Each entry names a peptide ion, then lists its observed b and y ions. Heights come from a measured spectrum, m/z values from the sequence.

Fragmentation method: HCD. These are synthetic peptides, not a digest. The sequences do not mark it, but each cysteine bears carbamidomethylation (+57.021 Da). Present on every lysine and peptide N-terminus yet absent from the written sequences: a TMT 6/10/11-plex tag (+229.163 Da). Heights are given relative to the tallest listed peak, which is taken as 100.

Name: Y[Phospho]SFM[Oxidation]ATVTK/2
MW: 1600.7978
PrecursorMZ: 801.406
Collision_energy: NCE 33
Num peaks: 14
376.276 100 y1
473.200 60 b1
477.323 98 y2
560.232 28 b2
576.392 42 y3
677.440 48 y4
707.300 33 b3
748.477 43 y5
854.336 20 b4
895.512 13 y6
925.373 16 b5
1026.421 10 b6
1125.489 10 b7
1129.612 15 y8

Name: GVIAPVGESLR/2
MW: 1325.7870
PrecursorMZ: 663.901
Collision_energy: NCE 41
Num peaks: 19
175.119 57 y1
287.192 50 b1
288.203 10 y2
375.235 29 y3
386.260 73 b2
499.344 63 b3
504.278 2 y4
561.299 8 y5
570.381 100 b4
660.367 4 y6
667.434 5 b5
757.420 28 y7
766.502 13 b6
823.524 11 b7
828.457 24 y8
941.541 21 y9
952.567 8 b8
1039.599 4 b9
1040.610 7 y10

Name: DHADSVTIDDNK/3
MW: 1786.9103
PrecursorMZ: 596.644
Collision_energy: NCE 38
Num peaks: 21
241.632 13 b2²⁺
277.150 8 b3²⁺
334.664 74 b4²⁺
345.197 8 b1
376.276 20 y1
378.180 100 b5²⁺
427.714 9 b6²⁺
478.238 11 b7²⁺
482.256 18 b2
490.319 39 y2
534.780 1 b8²⁺
553.293 9 b3
605.346 26 y3
668.320 17 b4
720.373 49 y4
722.367 2 y11²⁺
755.352 15 b5
833.457 13 y5
854.421 5 b6
934.504 11 y6
955.468 3 b7